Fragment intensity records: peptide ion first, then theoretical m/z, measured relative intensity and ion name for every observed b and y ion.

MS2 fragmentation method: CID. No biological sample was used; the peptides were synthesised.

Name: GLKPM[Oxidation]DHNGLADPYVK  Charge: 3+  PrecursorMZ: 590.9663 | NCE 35
976.5098 | 3 y9
862.4669 | 7 y8
812.8931 | 8 b15++
805.4454 | 3 y7
800.8931 | 10 y14++
795.3818 | 4 b7
763.3588 | 8 b14++
736.8456 | 45 y13++
692.3614 | 12 y6
681.8271 | 2 b13++
658.3229 | 3 b6
633.3008 | 100 b12++
621.3243 | 2 y5
614.8015 | 1 y11++
575.7873 | 5 b11++
557.2880 | 4 y10++
540.2687 | 10 b10++
506.2973 | 87 y4
488.7585 | 2 y9++
483.7267 | 5 b9++
455.2160 | 11 b8++
398.1945 | 3 b7++
246.1812 | 2 y2

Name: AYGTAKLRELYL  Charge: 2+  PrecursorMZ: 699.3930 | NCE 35
1266.6841 | 3 b11
1163.6783 | 20 y10
1106.6569 | 7 y9
1103.6207 | 33 b10
1005.6091 | 35 y8
990.5367 | 10 b9
934.5720 | 52 y7
861.4941 | 11 b8
806.4771 | 57 y6
705.3930 | 5 b7
693.3930 | 22 y5
663.8745 | 31 y11++
633.8457 | 100 b11++
592.3090 | 10 b6
582.3428 | 92 y10++
553.8320 | 20 y9++
552.3140 | 38 b10++
503.3082 | 11 y8++
495.7720 | 17 b9++
467.7896 | 7 y7++
464.2140 | 9 b5
431.2507 | 5 b8++
408.2493 | 2 y3
403.7422 | 2 y6++
393.1768 | 11 b4
353.2001 | 2 b7++
296.6581 | 3 b6++
295.1652 | 11 y2
292.1292 | 6 b3
235.1077 | 8 b2

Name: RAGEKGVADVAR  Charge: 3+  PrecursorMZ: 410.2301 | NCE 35
698.3944 | 1 b7
687.3784 | 22 y7
630.3569 | 9 y6
599.3260 | 7 b6
542.3045 | 46 b5
536.7909 | 6 y11++
531.2885 | 100 y5
527.7856 | 11 b11++
501.2724 | 7 y10++
492.2671 | 4 b10++
472.7616 | 2 y9++
460.2514 | 40 y4
442.7329 | 23 b9++
414.2096 | 16 b4
385.2194 | 10 b8++
349.7008 | 36 b7++
345.2245 | 38 y3
344.1928 | 4 y7++
315.6821 | 3 y6++
300.1666 | 10 b6++
285.1670 | 10 b3
271.6559 | 5 b5++
246.1561 | 5 y2
228.1455 | 5 b2
175.1190 | 9 y1
173.1159 | 2 y3++

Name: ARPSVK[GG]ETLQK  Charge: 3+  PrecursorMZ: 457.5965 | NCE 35
882.4792 | 2 b7
860.4836 | 5 y6
753.4366 | 4 b6
650.3726 | 1 y10++
618.3457 | 86 y5
612.8384 | 85 b10++
572.3220 | 29 y9++
548.8091 | 26 b9++
511.2987 | 94 b5
492.2671 | 9 b8++
489.3031 | 40 y4
480.2797 | 12 y7++
441.7432 | 21 b7++
430.7455 | 100 y6++
412.2303 | 41 b4
388.2554 | 17 y3
377.2219 | 79 b6++
325.1983 | 1 b3
275.1714 | 11 y2
256.1530 | 1 b5++
228.1455 | 35 b2
206.6188 | 1 b4++
194.6314 | 1 y3++
147.1128 | 13 y1
138.0893 | 1 y2++

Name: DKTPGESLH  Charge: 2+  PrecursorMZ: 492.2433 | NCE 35
828.4098 | 7 b8
740.3574 | 46 y7
715.3257 | 9 b7
639.3097 | 100 y6
628.2937 | 2 b6
542.2569 | 5 y5
442.2296 | 1 b4
434.7298 | 24 y8++
414.7085 | 3 b8++
370.6823 | 2 y7++
356.1928 | 5 y3
345.1768 | 29 b3
320.1585 | 1 y6++
269.1608 | 2 y2
244.1292 | 27 b2
156.0768 | 4 y1

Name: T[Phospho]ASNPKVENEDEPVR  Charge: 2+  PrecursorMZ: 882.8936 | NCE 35
1590.6683 | 3 b14
1394.5471 | 6 b12
1311.6539 | 34 y11
1265.5045 | 29 b11
1214.6012 | 3 y10
1150.4777 | 4 b10
1086.5062 | 17 y9
1021.4350 | 2 b9
987.4378 | 23 y8
907.3921 | 3 b8
858.3952 | 13 y7
792.3867 | 65 y14++
778.3495 | 4 b7
756.8681 | 78 y13++
744.3522 | 7 y6
713.3521 | 45 y12++
697.7772 | 11 b12++
679.2811 | 3 b6
656.3306 | 49 y11++
615.3097 | 12 y5
607.8042 | 4 y10++
575.7424 | 2 b10++
500.2827 | 100 y4
454.1334 | 1 b4
371.2401 | 23 y3

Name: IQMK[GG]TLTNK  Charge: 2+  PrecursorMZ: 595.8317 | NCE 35
1077.5721 | 2 y8
1044.5507 | 6 b8
949.5135 | 100 y7
930.5077 | 11 b7
829.4600 | 15 b6
818.4730 | 29 y6
716.3760 | 6 b5
615.3283 | 10 b4
576.3351 | 26 y5
539.2897 | 27 y8++
522.7789 | 2 b8++
475.2875 | 34 y4
465.7575 | 2 b7++
373.1904 | 6 b3
362.2034 | 20 y3
261.1557 | 9 y2
242.1499 | 31 b2

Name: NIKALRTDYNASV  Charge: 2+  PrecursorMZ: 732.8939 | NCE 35
1260.6696 | 4 b11
1237.6536 | 3 y11
1189.6324 | 5 b10
1109.5586 | 22 y10
1075.5895 | 15 b9
1038.5215 | 12 y9
925.4374 | 12 y8
912.5261 | 32 b8
797.4992 | 5 b7
769.3363 | 2 y7
696.4515 | 13 b6
675.8724 | 6 y12++
674.3544 | 100 b12++
668.2886 | 6 y6
630.8384 | 85 b11++
619.3304 | 15 y11++
595.3198 | 23 b10++
553.2617 | 8 y5
540.3504 | 8 b5
538.2984 | 6 b9++
456.7667 | 4 b8++
427.2664 | 7 b4
399.2532 | 1 b7++
356.2292 | 2 b3
348.7294 | 3 b6++

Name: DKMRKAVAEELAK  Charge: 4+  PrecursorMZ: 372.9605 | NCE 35
636.3425 | 16 b11++
589.3192 | 9 y5
579.8004 | 55 b10++
531.2708 | 5 b4
515.2791 | 43 b9++
479.7820 | 4 y9++
460.2766 | 54 y4
458.6026 | 7 y12+++
450.7578 | 23 b8++
448.2431 | 7 b12+++
424.5641 | 20 b11+++
415.9043 | 9 y11+++
415.7346 | 39 y8++
386.8694 | 64 b10+++
380.2160 | 4 y7++
375.1697 | 2 b3
365.7051 | 7 b6++
343.8552 | 100 b9+++
331.2340 | 79 y3
330.6818 | 4 y6++
330.1865 | 4 b5++
300.8410 | 16 b8+++
295.1632 | 5 y5++
277.1619 | 5 b7+++
244.1292 | 4 b2
218.1499 | 34 y2
166.1206 | 7 y3++
147.1128 | 21 y1

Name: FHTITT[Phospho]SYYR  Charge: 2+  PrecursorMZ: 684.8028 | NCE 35
1194.4867 | 5 b9
1084.4711 | 65 y8
1031.4233 | 3 b8
983.4234 | 14 y7
870.3394 | 12 y6
868.3600 | 3 b7
781.3280 | 4 b6
611.2686 | 35 y9++
600.3140 | 7 b5
588.2776 | 28 y4
542.7392 | 4 y8++
516.2153 | 1 b8++
501.2456 | 16 y3
499.2664 | 7 b4
492.2153 | 1 y7++
435.6733 | 1 y6++
434.6837 | 1 b7++
386.1823 | 20 b3
338.1823 | 11 y2
300.6606 | 2 b5++
285.1346 | 100 b2

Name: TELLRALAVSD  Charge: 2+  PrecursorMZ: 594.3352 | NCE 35
967.5935 | 100 b9
957.5728 | 7 y9
868.5251 | 36 b8
844.4887 | 5 y8
797.4880 | 54 b7
731.4046 | 8 y7
684.4039 | 4 b6
613.3668 | 6 b5
575.3035 | 6 y6
527.8164 | 47 b10++
504.2664 | 3 y5
484.3004 | 35 b9++
479.2900 | 3 y9++
457.2657 | 2 b4
434.7662 | 8 b8++
391.1823 | 20 y4
344.1816 | 3 b3
320.1452 | 9 y3
231.0975 | 3 b2
221.0768 | 40 y2

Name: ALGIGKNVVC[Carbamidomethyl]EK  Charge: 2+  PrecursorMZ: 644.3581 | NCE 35
1141.6034 | 14 b11
1103.5878 | 20 y10
1046.5663 | 4 y9
1012.5608 | 9 b10
933.4822 | 81 y8
876.4608 | 11 y7
852.5302 | 16 b9
753.4617 | 10 b8
748.3658 | 30 y6
654.3933 | 3 b7
634.3229 | 14 y5
608.8395 | 18 y11++
571.3054 | 1 b11++
552.2975 | 100 y10++
540.3504 | 4 b6
535.2545 | 17 y4
523.7868 | 17 y9++
506.7841 | 1 b10++
467.2448 | 8 y8++
436.1860 | 26 y3
412.2554 | 3 b5
355.2340 | 6 b4
327.7003 | 16 b7++
276.1554 | 4 y2
242.1499 | 12 b3
185.1284 | 2 b2